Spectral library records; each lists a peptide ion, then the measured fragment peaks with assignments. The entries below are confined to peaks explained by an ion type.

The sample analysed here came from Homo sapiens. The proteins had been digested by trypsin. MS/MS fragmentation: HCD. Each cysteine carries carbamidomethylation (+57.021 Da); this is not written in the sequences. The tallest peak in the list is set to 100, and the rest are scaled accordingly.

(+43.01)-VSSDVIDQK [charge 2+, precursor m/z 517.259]
891.440 ... 100 "y8+"
143.081 ... 67 "b1+"
390.199 ... 53 "y3+"
804.408 ... 50 "y7+"
258.144 ... 48 "y2-NH3+"
275.171 ... 48 "y2+"
503.283 ... 41 "y4+"
602.352 ... 32 "y5+"
129.102 ... 29 "y1-H2O+"
147.113 ... 29 "y1+"
389.166 ... 28 "internal SSDV"
717.376 ... 26 "y6+"
290.097 ... 24 "internal SSD"
257.160 ... 24 "y2-H2O+"
130.086 ... 16 "y1-NH3+"
272.088 ... 13 "internal SSD-H2O"
230.113 ... 13 "b2+"
244.092 ... 12 "internal DQ"
874.420 ... 12 "y8-NH3+"
212.103 ... 12 "b2-H2O+"
432.174 ... 10 "b4+"
302.134 ... 9 "internal SDV"
873.431 ... 9 "y8-H2O+"
Chance of being right: 0.99